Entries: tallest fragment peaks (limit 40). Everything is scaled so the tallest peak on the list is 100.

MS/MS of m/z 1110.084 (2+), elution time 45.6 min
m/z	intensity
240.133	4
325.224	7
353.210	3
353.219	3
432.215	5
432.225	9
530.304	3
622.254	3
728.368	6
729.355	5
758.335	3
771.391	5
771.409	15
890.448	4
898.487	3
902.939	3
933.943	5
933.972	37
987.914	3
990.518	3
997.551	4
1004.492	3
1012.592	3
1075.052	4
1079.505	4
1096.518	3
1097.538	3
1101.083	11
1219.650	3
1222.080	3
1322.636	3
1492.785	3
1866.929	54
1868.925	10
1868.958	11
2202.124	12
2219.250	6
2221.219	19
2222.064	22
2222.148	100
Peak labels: 240.133: b3, 325.224: a4, 353.219: b4, 432.225: y4, 728.368: b7, 771.409: y7, 933.972: y16++, 990.518: y17++, 1012.592: y9, 1079.505: b10, 1101.083: prec-H2O++, 1866.929: y16
Assignment: APAIPYDYTSQIKPELPGMK
Est. probability: 90%
Mods: none
Elemental formula: C102H159N23O30S
Share of listed intensity explained: 38%
Bonds covered: 7 of 19
From protein: T9SS C-terminal target domain-containing protein (D1632_09960, A0A3M7LEH2)
Taxon: Chryseobacterium nematophagum
Neutral mass: 2218.153 Da
Stretches of unproven order: A1-A3, P5-D7, Y8-S10, I12-K13, P14-L16, P17-K20

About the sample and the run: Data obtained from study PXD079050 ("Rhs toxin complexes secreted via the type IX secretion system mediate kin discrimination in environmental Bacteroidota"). The sample was obtained from Chryseobacterium nematophagum. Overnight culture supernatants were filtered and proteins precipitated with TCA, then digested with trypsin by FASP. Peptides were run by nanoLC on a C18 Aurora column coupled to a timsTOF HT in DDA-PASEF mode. The sample: material: culture supernatant (secreted proteins); genotype: wild type; time: overnight culture; extract: TCA precipitation. Digestion protease: trypsin. The measurements were made on timsTOF HT.